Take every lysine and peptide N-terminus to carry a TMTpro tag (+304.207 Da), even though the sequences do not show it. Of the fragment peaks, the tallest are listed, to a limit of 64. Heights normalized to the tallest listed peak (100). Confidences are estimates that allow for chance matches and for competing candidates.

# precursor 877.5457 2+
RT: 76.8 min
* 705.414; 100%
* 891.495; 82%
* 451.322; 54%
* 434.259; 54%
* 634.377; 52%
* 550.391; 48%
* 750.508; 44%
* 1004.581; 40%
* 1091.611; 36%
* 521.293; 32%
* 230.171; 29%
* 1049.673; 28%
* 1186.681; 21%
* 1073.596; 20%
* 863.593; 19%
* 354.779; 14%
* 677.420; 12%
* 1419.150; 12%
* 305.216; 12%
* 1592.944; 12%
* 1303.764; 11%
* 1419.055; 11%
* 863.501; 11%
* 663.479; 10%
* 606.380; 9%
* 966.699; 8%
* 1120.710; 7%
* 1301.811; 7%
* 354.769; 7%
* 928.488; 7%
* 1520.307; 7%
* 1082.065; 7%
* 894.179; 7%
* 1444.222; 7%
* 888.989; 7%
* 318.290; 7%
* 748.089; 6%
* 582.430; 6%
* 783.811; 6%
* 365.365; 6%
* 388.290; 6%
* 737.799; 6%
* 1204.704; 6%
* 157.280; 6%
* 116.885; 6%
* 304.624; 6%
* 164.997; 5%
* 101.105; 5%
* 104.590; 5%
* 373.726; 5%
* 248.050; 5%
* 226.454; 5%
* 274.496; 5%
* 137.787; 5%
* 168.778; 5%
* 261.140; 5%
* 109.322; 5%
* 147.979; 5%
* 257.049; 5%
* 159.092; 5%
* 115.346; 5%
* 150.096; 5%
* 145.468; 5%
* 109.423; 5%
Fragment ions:
* 451.32 = y_1
* 550.39 = y_2
* 663.48 = y_3
* 750.51 = y_4
* 863.59 = y_5
* 1049.67 = y_6
* 1120.71 = y_7
* 434.26 = b_1
* 521.29 = b_2
* 634.38 = b_3
* 705.41 = b_4
* 891.50 = b_5
* 1004.58 = b_6
* 1091.61 = b_7
* 1204.70 = b_8
* 1303.76 = b_9
* 1073.60 = b_7-H2O
* 1186.68 = b_8-H2O
* 606.38 = a_3
* 677.42 = a_4
* 863.50 = a_5
* 159.09 = imm. W
* 305.22 = intact tag
Possible peptides: {"ESLAWLSLVK": "99%"}
Formula: C70[13C]14H138N14[15N]4O21
Calculated mass: 1753.0635 Da
Mass error: +7.6 ppm
Explained intensity: 71%
Cleavages seen: 9 of 9
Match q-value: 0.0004
Observed mass: 1753.077 Da

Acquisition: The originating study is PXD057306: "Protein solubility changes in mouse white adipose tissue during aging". The sample material stems from Mus musculus. Sample conditions: run type: fraction series; material: white adipose tissue; fraction: basic pH reverse phase fraction 12. Peptides were produced with trypsin as the protease. Acquisition: HCD on Q Exactive HF.